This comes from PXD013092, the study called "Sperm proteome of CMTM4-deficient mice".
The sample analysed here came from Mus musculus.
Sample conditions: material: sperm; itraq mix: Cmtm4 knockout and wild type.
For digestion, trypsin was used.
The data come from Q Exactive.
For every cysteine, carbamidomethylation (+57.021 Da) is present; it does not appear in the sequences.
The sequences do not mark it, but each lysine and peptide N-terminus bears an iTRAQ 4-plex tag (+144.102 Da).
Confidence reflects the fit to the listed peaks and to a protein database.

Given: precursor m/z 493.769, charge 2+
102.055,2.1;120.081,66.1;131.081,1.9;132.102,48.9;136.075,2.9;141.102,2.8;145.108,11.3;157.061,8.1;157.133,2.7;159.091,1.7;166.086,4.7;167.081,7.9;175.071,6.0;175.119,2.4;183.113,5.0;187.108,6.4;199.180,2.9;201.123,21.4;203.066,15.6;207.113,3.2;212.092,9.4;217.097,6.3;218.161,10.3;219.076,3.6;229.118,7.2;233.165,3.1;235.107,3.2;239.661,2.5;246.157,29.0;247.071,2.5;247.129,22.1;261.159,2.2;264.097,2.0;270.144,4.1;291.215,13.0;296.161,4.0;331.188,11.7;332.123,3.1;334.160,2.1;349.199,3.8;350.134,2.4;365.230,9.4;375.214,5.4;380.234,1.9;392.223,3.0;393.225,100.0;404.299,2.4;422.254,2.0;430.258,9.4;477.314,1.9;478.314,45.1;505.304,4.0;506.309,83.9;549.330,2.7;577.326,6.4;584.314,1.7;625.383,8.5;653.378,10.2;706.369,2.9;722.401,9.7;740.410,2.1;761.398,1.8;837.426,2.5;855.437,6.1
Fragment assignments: 132.102 is y1 +L, 247.129 is y2 +D, 334.160 is y3 +S, 246.157 is b1 +T, 393.225 is b2 +F, 506.309 is b3 +I, 653.378 is b4 +F, 740.410 is b5 +S, 855.437 is b6 +D, 229.118 is y2-H2O, 375.214 is b2-H2O, 722.401 is b5-H2O, 837.426 is b6-H2O, 218.161 is a1, 365.230 is a2, 478.314 is a3, 625.383 is a4, 175.071 is internal SD-CO, 203.066 is internal SD, 207.113 is internal FS-CO, 217.097 is internal FS-H2O, 233.165 is internal FI-CO, 235.107 is internal FS, 261.159 is internal FI, 332.123 is internal FSD-H2O, 350.134 is internal FSD, 120.081 is immonium F, 145.108 is cleaved tag
Proposed peptide: TFIFSDL
P(correct): 98%
PTMs: only the fixed ones
Calculated monoisotopic mass: 985.5242 Da
Cleavages seen: 6 of 6
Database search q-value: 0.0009
Protein: Tryptophan--tRNA ligase, cytoplasmic (Wars1, P32921)
Protein's organism: Mus musculus
Neutral mass: 985.523 Da
Peptide ends: one end was not made by the enzyme
Residues the ladder does not order: none